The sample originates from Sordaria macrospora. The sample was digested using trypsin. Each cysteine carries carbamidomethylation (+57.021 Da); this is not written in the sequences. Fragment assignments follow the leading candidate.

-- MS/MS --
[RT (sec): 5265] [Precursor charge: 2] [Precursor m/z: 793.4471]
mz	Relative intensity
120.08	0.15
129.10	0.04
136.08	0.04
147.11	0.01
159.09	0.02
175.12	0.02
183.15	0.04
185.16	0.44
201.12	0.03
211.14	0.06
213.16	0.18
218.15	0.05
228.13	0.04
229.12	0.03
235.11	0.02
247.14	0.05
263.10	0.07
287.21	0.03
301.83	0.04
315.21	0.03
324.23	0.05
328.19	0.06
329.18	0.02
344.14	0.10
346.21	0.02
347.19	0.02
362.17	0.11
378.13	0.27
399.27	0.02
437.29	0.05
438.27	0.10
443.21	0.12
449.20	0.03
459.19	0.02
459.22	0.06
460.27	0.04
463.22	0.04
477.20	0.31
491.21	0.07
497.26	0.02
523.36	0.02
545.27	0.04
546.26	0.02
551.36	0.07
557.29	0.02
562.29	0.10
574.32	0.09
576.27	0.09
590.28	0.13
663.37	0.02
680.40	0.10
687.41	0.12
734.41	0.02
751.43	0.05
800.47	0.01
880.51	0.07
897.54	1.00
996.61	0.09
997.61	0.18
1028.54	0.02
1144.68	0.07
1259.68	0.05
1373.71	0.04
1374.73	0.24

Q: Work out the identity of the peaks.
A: 120.08: immonium F, 129.10: y1-H2O, 147.11: y1, 183.15: internal PI-CO, 185.16: a2, 201.12: y2-NH3, 211.14: internal PI, 213.16: b2, 218.15: y2, 228.13: internal LN, 229.12: internal ID, 235.11: internal DF-CO, 247.14: internal FV, 263.10: internal DF, 324.23: internal PIL, 328.19: b3, 329.18: y3-H2O, 344.14: internal IDD, 347.19: y3, 362.17: internal DFV, 378.13: internal DDF, 438.27: internal PILN, 443.21: b4, 460.27: y4, 477.20: internal DDFV, 491.21: internal IDDF, 551.36: internal PILNL, 557.29: y5-NH3, 562.29: a5, 574.32: y5, 590.28: b5, 680.40: internal PILNLE, 687.41: y6, 880.51: y8-NH3, 897.54: y8, 996.61: y9

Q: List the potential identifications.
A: VIDDFVPILNLEAK - near certain, 99%

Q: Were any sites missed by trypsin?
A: Count: 0.